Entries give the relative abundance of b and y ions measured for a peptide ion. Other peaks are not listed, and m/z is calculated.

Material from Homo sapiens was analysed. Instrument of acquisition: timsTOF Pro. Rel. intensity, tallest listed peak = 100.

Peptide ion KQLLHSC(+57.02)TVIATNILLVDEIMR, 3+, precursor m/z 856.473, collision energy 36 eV
(419.243 33) y3
(484.753 46) b8(2+)
(494.778 30) y8(2+)
(534.287 50) b9(2+)
(548.286 20) y4
(551.320 38) y9(2+)
(590.829 29) b10(2+)
(620.388 11) b5
(626.348 43) b11(2+)
(658.866 5) y11(2+)
(663.313 29) y5
(676.871 35) b12(2+)
(694.384 6) y12(2+)
(733.893 22) b13(2+)
(762.381 100) y6
(790.435 32) b14(2+)
(846.977 37) b15(2+)
(875.466 46) y7
(903.519 22) b16(2+)
(953.053 24) b17(2+)
(968.498 18) b8
(988.550 76) y8
(1010.567 6) b18(2+)
(1067.567 13) b9
(1101.634 25) y9
(1131.630 32) b20(2+)
(1180.651 10) b10
(1215.677 28) y10
(1251.688 3) b11
(1316.724 16) y11
(1387.761 29) y12

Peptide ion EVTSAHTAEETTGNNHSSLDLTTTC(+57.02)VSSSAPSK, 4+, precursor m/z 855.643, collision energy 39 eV
(331.198 95) y3
(461.719 84) y9(2+)
(488.235 36) b5
(562.766 85) y11(2+)
(576.299 94) y6
(625.294 100) b6
(663.331 66) y7
(726.342 40) b7
(762.399 50) y8
(922.430 42) y9
(926.421 73) b9
(983.940 49) b19(2+)
(1023.478 60) y10
(1041.454 72) b20(2+)
(1097.996 83) b21(2+)
(1249.568 63) b24(2+)

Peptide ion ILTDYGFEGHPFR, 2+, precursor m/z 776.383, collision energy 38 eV
(328.223 57) b3
(419.240 40) y3
(443.250 57) b4
(556.299 42) y4
(613.320 58) y5
(742.363 45) y6
(889.432 100) y7
(946.453 12) y8
(996.467 46) b9
(1109.516 42) y9
(1133.526 56) b10
(1224.543 57) y10
(1325.591 38) y11

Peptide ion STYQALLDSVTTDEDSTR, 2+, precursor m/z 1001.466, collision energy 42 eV
(363.199 46) y3
(478.226 66) y4
(551.246 100) b5
(664.330 100) b6
(722.295 79) y6
(777.414 64) b7
(823.343 81) y7
(892.441 38) b8
(924.391 76) y8
(979.473 9) b9
(1110.491 55) y10
(1179.589 87) b11
(1225.518 59) y11
(1338.602 73) y12
(1451.686 46) y13

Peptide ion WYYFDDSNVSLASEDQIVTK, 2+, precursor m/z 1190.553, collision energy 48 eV
(347.229 100) y3
(703.398 56) y6
(832.441 76) y7
(919.473 31) y8
(990.510 71) y9
(1091.411 95) b8
(1190.479 23) b9
(1190.626 27) y11